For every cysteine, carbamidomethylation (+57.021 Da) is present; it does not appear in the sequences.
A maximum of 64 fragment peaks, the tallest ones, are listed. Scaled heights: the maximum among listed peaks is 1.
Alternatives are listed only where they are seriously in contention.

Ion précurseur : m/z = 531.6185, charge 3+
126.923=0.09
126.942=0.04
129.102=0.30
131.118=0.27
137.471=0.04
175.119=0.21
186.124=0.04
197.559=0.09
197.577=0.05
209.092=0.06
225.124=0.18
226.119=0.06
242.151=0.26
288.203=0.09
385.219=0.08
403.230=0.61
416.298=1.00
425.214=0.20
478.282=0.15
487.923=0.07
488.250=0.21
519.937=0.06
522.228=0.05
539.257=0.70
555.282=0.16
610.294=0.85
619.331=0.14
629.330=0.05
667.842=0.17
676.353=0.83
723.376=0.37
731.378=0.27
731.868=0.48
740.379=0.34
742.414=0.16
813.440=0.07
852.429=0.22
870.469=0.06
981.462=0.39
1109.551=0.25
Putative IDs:
1. IQNKKEELANSYR (99%)
Theoretical neutral mass: 1591.8318 Da | Matched intensity: 63% | Cleavages seen: 11 of 12 | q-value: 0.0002 | Measured neutral mass: 1591.834 Da
Fragment annotation: 175.12 y1, 225.12 b2-NH3, 242.15 b2, 425.21 y3, 522.23 y4-NH3, 539.26 y4, 555.28 y9^2+, 610.29 y5, 619.33 y10^2+, 667.84 y11-NH3^2+, 676.35 y11^2+, 723.38 y6, 731.38 y12-H2O^2+, 731.87 y12-NH3^2+, 740.38 y12^2+, 852.43 y7, 870.47 b7, 981.46 y8, 1109.55 y9

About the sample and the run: Digestion of the proteins employed trypsin. Ion dissociation was performed by HCD.